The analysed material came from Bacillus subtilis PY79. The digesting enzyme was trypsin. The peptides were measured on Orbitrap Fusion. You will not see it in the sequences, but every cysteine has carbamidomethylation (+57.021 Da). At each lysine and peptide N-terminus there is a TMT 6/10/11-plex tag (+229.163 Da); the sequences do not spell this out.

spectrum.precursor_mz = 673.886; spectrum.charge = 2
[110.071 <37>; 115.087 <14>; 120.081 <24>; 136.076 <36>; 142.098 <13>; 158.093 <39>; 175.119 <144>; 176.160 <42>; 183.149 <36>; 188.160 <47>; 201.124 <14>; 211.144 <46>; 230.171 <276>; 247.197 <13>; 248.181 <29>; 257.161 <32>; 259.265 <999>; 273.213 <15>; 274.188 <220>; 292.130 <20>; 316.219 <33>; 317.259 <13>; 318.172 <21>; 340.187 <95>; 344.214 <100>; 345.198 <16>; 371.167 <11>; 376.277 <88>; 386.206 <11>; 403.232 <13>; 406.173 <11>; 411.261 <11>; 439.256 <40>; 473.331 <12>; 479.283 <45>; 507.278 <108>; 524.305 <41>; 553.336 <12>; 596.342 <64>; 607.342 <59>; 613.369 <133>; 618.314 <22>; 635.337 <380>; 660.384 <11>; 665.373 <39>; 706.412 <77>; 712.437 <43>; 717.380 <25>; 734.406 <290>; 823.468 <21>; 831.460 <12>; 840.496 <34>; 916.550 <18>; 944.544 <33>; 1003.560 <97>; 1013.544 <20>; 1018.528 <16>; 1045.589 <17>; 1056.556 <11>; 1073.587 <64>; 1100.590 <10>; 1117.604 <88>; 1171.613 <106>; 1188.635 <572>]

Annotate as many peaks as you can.
y1 (175.119), y2 (274.188), y3 (403.232), y5 (613.369), y6 (712.437), y7 (840.496), y8 (1003.560), b1 (344.214), b2 (507.278), b3 (635.337), b4 (734.406), b5 (831.460), b6 (944.544), b7 (1073.587), y1-NH3 (158.093), y2-NH3 (257.161), y3-NH3 (386.206), y5-NH3 (596.342), y7-NH3 (823.468), b3-NH3 (618.314), b4-NH3 (717.380), b7-NH3 (1056.556), a1 (316.219), a2 (479.283), a3 (607.342), a4 (706.412), a6 (916.550), a7 (1045.589), prec-NH3 2+ (665.373), int(PL-CO) (183.149), int(PL) (211.144), int(YQ) (292.130), int(PLE) (340.187), int(VPLE) (439.256), imm. Y (136.076), intact tag (230.171)

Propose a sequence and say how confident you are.
1. NYQVPLEVR (prob. 0.99)

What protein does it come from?
Aspartokinase 2 (lysC, P08495), residues 221 to 229.

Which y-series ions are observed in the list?
y1, y2, y3, y5, y6, y7 and y8.